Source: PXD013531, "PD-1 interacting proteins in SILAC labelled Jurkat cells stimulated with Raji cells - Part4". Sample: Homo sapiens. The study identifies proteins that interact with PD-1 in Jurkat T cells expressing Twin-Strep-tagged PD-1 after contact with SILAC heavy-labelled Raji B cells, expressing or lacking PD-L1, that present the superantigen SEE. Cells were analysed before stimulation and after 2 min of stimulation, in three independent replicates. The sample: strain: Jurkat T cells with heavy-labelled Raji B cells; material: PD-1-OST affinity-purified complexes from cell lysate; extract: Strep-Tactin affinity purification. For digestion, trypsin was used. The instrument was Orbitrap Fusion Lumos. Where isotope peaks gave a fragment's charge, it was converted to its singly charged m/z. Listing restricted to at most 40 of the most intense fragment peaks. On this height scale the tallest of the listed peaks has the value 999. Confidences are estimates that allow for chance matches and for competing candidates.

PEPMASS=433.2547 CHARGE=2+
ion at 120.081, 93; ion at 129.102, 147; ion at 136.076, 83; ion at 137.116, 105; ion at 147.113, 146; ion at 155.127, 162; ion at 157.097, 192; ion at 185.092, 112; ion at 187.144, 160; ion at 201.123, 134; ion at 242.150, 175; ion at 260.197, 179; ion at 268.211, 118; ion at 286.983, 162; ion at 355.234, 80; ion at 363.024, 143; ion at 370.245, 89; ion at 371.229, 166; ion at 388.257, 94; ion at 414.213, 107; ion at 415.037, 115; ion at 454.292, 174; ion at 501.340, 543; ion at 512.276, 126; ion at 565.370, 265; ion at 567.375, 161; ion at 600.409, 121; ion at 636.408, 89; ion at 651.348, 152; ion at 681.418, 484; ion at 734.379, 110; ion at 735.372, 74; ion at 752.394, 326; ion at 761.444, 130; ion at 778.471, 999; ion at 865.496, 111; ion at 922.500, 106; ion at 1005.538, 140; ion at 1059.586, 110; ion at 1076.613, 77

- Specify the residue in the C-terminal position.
  K, lysine.

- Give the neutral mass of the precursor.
  Result 864.495 Da; calc: (m/z − 1.00728) × 2.

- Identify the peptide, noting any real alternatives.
  SPNLWLK[Label:13C(6)15N(2)]
Match confidence: confident, 99%

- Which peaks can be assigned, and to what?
  137.116 = y1-H2O | 155.127 = y1 | 157.097 = a2 | 185.092 = b2 | 268.211 = y2 | 414.213 = int. NLW | 454.292 = y3 | 567.375 = y4 | 681.418 = y5 | 761.444 = y6-NH3 | 778.471 = y6

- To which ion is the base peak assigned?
  Peak at m/z 778.471, assigned y6: the last 6 residues (PNLWLK), charge 1+.

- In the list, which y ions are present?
  y1, y2, y3, y4, y5 and y6.

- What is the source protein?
  DNA-dependent protein kinase catalytic subunit (PRKDC, P78527), residues 1203 to 1209.